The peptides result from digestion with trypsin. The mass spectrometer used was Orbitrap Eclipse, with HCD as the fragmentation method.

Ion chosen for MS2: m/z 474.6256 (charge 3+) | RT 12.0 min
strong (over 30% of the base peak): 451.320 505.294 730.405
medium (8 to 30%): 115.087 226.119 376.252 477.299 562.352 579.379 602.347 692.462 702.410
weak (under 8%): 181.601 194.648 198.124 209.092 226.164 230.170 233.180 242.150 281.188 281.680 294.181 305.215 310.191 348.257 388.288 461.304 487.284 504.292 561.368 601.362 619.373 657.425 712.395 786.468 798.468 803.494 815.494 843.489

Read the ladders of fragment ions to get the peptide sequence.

Precursor: m/z 474.6256; charge: 3+; neutral mass: 1420.855 Da.

Starting from water plus a proton (19.018), the y series reads from the C-terminus:
y1 451.320: +432.302 = K(+304.21)
y2 579.379: +128.059 = Q
y3 692.462: +113.083 = L/I
MH+ - last y ion: 729.40 = a gap, not read here

The b series is read from the N-terminus and starts from a proton (1.007):
b1 376.252: +375.245 = A with the terminal +304.21
b2 505.294: +129.042 = E
b3 602.347: +97.053 = P
b4 730.405: +128.058 = Q
b5 843.489: +113.084 = L/I
Step from the last b ion to MH+ less water: 560.36 = a gap (could be K(+304.21) + Q, in either order)

The match is the peptide [TMTpro]-AEPQLQK[TMTpro]. Its calculated mass is 1420.854 Da. Caveat: nothing in these steps tells L from I.

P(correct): 0.99
Labelled peaks: 451.320: y1, 226.164: y1++, 579.379: y2, 692.462: y3, 376.252: b1, 505.294: b2, 602.347: b3, 730.405: b4, 843.489: b5, 561.368: y2-H2O, 562.352: y2-NH3, 281.680: y2-NH3++, 803.494: y4-NH3, 487.284: b2-H2O, 712.395: b4-H2O, 348.257: a1, 477.299: a2, 702.410: a4, 815.494: a5, 198.124: internal-PQ-CO, 226.119: internal-PQ, 242.150: internal-QL, 305.215: intact tag